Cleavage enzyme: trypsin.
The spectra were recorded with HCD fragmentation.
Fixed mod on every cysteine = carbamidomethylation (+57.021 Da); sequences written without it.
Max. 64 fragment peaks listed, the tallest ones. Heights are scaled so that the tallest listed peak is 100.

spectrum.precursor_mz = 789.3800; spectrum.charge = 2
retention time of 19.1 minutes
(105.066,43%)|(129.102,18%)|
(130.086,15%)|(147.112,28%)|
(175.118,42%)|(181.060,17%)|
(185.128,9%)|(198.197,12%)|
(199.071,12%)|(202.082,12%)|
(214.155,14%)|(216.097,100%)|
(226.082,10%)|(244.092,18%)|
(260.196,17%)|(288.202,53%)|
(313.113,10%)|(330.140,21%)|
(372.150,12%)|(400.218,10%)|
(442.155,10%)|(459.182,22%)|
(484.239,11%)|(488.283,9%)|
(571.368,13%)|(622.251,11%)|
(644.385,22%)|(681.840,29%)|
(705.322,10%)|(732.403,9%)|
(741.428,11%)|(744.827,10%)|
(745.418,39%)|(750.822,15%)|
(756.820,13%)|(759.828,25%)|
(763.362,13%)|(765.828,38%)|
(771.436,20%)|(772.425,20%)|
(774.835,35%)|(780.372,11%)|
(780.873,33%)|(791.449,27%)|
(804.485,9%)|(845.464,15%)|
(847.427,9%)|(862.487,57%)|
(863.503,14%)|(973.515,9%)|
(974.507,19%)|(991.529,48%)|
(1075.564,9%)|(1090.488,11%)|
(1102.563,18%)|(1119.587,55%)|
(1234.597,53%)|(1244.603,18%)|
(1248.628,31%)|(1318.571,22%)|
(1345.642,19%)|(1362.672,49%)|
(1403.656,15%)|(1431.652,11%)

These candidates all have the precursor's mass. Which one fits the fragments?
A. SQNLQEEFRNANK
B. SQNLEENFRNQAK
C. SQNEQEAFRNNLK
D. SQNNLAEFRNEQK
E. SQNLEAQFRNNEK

C - SQNEQEAFRNNLK.

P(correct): 90%
Assigned peaks:
y1 147.112
y2 260.196
y4 488.283
y5 644.385
y6 791.449
y7 862.487
y8 991.529
y9 1119.587
y10 1248.628
y11 1362.672
y11(2+) 681.840
b2 216.097
b3 330.140
b4 459.182
b9 1090.488
b11 1318.571
b12 1431.652
y1-18 129.102
y1-17 130.086
y7-17 845.464
y8-18 973.515
y8-17 974.507
y9-17 1102.563
y11-17 1345.642
b2-17 199.071
b3-17 313.113
b4-17 442.155
a12 1403.656
prec-18(2+) 780.372
prec-17(2+) 780.873
int NE-18 226.082
int NE 244.092
int QNE 372.150